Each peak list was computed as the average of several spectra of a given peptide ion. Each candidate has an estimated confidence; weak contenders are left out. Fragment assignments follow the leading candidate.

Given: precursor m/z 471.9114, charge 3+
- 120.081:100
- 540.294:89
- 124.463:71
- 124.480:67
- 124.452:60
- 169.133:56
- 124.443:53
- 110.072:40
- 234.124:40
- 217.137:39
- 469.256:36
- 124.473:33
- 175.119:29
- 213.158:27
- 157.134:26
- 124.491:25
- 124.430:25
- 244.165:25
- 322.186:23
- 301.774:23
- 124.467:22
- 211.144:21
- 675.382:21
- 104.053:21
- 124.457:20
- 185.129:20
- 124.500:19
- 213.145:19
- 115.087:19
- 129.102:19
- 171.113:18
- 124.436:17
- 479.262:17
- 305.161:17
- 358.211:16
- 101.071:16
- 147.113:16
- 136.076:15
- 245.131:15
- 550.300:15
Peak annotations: 104.053 -> imm M, 120.081 -> imm F, 175.119 -> y1, 217.137 -> a2, 245.131 -> b2, 305.161 -> y2-17, 322.186 -> y2, 358.211 -> b3, 469.256 -> y3, 540.294 -> y4
Peptide: LMLDSAGSVAFFR
Certainty: confident
Elemental formula: C64H100N16O18S
Calculated mass: 1412.7122 Da
Residues whose order the peaks leave open: L1-M2, D4-V9

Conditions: The sample originates from Escherichia coli. How were the ions fragmented? By HCD.